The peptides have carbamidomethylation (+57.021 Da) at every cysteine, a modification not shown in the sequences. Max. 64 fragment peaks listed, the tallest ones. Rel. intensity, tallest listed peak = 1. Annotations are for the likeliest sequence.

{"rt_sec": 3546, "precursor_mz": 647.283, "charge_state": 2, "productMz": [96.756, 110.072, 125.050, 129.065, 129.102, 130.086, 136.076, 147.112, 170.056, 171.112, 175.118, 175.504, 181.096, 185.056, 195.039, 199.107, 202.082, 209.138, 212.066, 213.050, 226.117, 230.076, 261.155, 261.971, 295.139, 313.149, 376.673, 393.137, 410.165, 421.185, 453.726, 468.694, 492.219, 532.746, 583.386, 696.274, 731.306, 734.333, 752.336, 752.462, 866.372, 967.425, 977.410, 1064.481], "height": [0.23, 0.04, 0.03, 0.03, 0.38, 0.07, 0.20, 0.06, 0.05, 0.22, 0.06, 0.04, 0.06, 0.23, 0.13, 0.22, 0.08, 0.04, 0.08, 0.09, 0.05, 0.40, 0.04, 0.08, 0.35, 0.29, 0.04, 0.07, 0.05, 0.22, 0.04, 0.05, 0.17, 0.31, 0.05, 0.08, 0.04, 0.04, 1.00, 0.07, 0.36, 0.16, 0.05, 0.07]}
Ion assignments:
147.112 → y1
261.155 → y2
421.185 → y3
492.219 → y4
752.336 → y6
376.673 → y6++
866.372 → y7
967.425 → y8
1064.481 → y9
532.746 → y9++
230.076 → b2
129.102 → y1-H2O
130.086 → y1-NH3
212.066 → b2-H2O
213.050 → b2-NH3
410.165 → b4-H2O
202.082 → a2
171.112 → internal-PT-CO
181.096 → internal-PT-H2O
199.107 → internal-PT
295.139 → internal-NPT-H2O
313.149 → internal-NPT
136.076 → immonium Y
Rank 1: DNPTNPYACNK
Probability correct: 99%
Matched intensity: 77%; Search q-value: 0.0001; Protein match: IMS import disulfide relay-system CHCH-CHCH-like Cx9C domain-containing protein (TRIADDRAFT_63656, B3RP73); Measured neutral mass: 1292.551 Da; Residues whose order the peaks leave open: D1-N2, P6-Y7

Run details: The analysed material came from Trichoplax sp. H2. Proteins were cut into peptides with trypsin. MS instrument: Q Exactive | fragmentation: HCD.